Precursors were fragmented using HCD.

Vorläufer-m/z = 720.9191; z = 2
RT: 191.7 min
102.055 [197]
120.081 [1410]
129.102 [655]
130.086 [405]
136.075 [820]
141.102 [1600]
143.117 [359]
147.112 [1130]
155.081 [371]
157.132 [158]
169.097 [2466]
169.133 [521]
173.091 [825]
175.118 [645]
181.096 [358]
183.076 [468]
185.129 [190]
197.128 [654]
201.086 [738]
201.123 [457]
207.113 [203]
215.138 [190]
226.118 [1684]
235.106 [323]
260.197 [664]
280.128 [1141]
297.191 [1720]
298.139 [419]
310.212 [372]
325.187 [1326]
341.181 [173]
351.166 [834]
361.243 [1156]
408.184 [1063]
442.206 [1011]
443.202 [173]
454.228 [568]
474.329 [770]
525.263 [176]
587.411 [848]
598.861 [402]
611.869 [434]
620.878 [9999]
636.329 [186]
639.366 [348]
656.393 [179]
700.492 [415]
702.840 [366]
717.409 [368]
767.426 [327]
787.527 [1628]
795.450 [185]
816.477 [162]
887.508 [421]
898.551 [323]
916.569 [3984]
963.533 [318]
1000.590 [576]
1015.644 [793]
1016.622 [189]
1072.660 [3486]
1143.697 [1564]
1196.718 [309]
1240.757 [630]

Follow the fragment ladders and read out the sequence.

Neutral precursor mass: 1439.824 Da, from m/z 720.9191 at charge 2+.

For the y series, read from the C-terminus and start from water plus a proton (19.018):
y1 147.112: +128.094 = K
y2 260.197: +113.085 = L/I
y3 361.243: +101.046 = T
y4 474.329: +113.086 = L/I
y5 587.411: +113.082 = L/I
y6 700.492: +113.081 = L/I
y7 787.527: +87.035 = S
y8 916.569: +129.042 = E
y9 1015.644: +99.075 = V
y10 1072.660: +57.016 = G
y11 1143.697: +71.037 = A
y12 1240.757: +97.060 = P
Step from the last y ion to MH+: 200.07 = a gap, perhaps A + E

b series, read from the N-terminus, beginning at a proton (1.007):
b2 201.086: +200.079 = a gap, perhaps A + E
b3 298.139: +97.053 = P
b 525.263: +227.124 = a gap, perhaps A + R, or L/I + N, or Q + V

Together the steps give <gap 200.079>PAGVESLLLTLK, with each open stretch written as its mass. L is written for L/I.

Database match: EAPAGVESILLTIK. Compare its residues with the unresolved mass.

200.079 Da is EA, whose residues add up to 200.080.
The peptide's calculated mass is 1439.824 Da.

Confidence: 99%
What each peak is:
m/z 102.06: a1
m/z 129.10: y1-H2O
m/z 130.09: y1-NH3
m/z 141.10: internal AP-CO
m/z 147.11: y1
m/z 169.10: internal AP
m/z 173.09: a2
m/z 183.08: b2-H2O
m/z 197.13: internal LT-H2O
m/z 201.09: b2
m/z 201.12: internal SI
m/z 215.14: internal LT
m/z 226.12: internal PAG
m/z 260.20: y2
m/z 280.13: b3-H2O
m/z 298.14: b3
m/z 325.19: internal PAGV
m/z 351.17: b4-H2O
m/z 361.24: y3
m/z 408.18: b5-H2O
m/z 454.23: internal PAGVE
m/z 474.33: y4
m/z 525.26: b6
m/z 587.41: y5
m/z 611.87: y12-H2O²⁺
m/z 620.88: y12²⁺
m/z 656.39: y13²⁺
m/z 700.49: y6
m/z 787.53: y7
m/z 898.55: y8-H2O
m/z 916.57: y8
m/z 1015.64: y9
m/z 1072.66: y10
m/z 1143.70: y11
m/z 1240.76: y12